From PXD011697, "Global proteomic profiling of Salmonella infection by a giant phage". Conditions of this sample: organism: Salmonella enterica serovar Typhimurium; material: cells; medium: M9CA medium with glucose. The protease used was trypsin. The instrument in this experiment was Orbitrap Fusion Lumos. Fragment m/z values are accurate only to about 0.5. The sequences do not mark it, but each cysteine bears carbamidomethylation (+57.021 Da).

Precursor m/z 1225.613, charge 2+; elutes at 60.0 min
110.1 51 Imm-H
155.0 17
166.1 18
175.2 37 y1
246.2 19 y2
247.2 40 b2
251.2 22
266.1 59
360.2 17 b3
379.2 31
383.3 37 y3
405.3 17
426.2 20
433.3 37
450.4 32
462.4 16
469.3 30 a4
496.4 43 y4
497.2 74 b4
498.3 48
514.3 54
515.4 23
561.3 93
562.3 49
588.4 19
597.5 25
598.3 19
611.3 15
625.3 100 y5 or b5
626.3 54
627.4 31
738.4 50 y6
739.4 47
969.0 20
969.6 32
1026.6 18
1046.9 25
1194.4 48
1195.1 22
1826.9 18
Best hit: VM(ox)IHQPLGGYQGQATDIEIHAR - 90%
Modified residues: oxidation on M2
Molecular formula: C106H168N32O33S
Theoretical neutral mass: 2449.2172 Da
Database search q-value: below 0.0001